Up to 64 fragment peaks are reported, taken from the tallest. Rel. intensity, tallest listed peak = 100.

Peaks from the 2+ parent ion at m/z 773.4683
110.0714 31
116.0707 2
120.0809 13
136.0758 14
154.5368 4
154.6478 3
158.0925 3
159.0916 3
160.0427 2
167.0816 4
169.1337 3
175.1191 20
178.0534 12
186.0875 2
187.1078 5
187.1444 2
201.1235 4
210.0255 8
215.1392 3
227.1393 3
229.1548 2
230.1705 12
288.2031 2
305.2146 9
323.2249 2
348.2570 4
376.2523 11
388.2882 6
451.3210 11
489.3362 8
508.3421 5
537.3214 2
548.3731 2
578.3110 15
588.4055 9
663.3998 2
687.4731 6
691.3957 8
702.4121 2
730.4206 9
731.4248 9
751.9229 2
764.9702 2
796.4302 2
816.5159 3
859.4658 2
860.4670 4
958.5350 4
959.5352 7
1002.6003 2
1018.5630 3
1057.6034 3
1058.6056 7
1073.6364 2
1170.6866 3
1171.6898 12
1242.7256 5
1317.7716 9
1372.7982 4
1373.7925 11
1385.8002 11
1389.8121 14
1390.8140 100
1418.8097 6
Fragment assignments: y1 at 175.1191, y2 at 288.2031, y7 at 730.4206, y8 at 859.4658, y9 at 958.5350, y10 at 1057.6034, y11 at 1170.6866, b1 at 376.2523, b2 at 489.3362, b3 at 588.4055, b4 at 687.4731, b5 at 816.5159, y1-NH3 at 158.0925, a1 at 348.2570, tag ion at 305.2146
First choice: [TMTpro]-ALVVEGQAVSLR, probability 0.99
Mods: a TMTpro tag on the N-terminus
Elemental formula: C62[13C]7H121N17[15N]2O20
Theoretical neutral mass: 1544.9211 Da
Precursor error: +0.6 ppm
Backbone bonds with an ion: 7 of 11
Protein match: Leucine-rich repeat and fibronectin type III domain-containing protein 1 (Lrfn1, Q2WF71)
Position in protein: 309-320

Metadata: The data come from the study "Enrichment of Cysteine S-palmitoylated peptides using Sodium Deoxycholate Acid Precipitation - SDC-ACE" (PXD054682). Organisms in this study: Acyrthosiphon pisum and Mus musculus. The digestion used trypsin. Fragmentation: HCD.